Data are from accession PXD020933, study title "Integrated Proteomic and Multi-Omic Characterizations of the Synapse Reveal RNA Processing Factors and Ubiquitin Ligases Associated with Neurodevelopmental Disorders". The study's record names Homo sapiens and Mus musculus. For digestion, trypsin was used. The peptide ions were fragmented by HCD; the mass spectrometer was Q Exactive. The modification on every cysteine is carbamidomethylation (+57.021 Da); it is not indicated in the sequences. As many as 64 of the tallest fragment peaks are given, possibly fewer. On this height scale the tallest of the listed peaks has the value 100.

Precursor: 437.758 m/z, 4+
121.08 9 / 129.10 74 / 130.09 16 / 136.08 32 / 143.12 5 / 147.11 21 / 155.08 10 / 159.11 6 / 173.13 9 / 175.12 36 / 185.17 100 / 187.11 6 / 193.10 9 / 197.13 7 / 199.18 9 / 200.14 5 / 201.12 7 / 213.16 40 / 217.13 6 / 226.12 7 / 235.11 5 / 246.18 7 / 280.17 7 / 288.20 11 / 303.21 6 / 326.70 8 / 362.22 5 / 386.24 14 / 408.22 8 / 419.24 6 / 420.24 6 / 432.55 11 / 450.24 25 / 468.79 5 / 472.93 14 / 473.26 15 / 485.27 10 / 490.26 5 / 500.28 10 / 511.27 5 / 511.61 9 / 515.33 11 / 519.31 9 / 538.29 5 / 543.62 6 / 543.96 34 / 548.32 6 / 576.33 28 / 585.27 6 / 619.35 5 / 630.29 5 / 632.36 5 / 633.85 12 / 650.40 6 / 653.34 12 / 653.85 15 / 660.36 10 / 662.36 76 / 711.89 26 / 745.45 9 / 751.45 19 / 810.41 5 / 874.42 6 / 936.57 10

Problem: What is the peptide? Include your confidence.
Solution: LVLVGDGGTGKTTFVKR
Confidence: almost certain

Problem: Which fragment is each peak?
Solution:
- a2, 185.17
- y13(2+), 662.36
- b2, 213.16
- y1, 175.12
- y11(2+), 576.33
- y14(2+), 711.89
- y6, 751.45
- y13-H2O(2+) 13C, 653.85
- y13-H2O(2+), 653.34
- y12(2+), 633.85
- y8, 936.57
- y9(2+), 519.31
- y2, 303.21
- y5, 650.40
- y8(2+), 468.79

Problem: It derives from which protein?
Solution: GTP-binding nuclear protein Ran (RAN, P62826, Homo sapiens), residues 13 to 29.

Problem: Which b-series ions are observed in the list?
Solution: b2.

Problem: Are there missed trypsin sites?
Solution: Uncut after K11 and K16; total 2.

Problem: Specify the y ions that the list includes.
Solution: y1, y2, y5, y6, y8, y9, y11, y12, y13 and y14.